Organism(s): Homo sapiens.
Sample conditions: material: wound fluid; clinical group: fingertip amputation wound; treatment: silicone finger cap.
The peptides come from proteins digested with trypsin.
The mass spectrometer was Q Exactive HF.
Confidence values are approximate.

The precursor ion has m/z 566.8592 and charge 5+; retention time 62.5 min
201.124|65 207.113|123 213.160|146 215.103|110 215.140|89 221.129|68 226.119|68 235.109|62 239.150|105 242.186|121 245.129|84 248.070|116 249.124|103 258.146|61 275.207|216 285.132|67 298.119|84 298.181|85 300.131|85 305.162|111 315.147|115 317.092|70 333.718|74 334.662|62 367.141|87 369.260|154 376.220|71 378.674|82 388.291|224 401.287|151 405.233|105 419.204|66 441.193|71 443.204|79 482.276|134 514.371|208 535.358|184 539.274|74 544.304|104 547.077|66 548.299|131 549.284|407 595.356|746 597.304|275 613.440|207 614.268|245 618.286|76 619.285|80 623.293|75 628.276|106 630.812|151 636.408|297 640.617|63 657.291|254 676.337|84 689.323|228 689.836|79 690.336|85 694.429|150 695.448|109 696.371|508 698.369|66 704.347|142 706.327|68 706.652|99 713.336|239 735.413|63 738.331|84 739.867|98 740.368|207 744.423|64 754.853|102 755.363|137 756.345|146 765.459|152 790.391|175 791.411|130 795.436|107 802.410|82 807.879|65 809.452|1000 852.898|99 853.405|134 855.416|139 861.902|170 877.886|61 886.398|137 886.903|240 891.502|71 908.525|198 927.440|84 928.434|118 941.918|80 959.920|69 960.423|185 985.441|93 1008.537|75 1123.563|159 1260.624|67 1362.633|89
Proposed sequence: WQEGNVFSC[+57.0215]S[+27.9949]VMHEALHNHYTQK
Reliability: 85%
Next best: none in contention
Formula: C123H176N36O38S2
Monoisotopic mass: 2829.2388 Da
Mass error: +7.4 ppm
Explained intensity: 15%
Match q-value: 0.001
From protein: Immunoglobulin heavy constant gamma 4 (IGHG4, P01861)
Protein's organism: Homo sapiens
Neutral mass: 2829.260 Da
Interpreted peaks:
ion	m/z
y3	376.220
y4	539.274
y5	676.337
y5(3+)	226.119
y6	790.391
y7	927.440
y11(2+)	689.323
y12(2+)	754.853
y14(2+)	861.902
y15(2+)	941.918
y15(3+)	628.276
y16(2+)	985.441
y16(3+)	657.291
y17(3+)	706.327
b2	315.147
y2-17	258.146
y14-18(2+)	852.898
y14-17(2+)	853.405
b2-17	298.119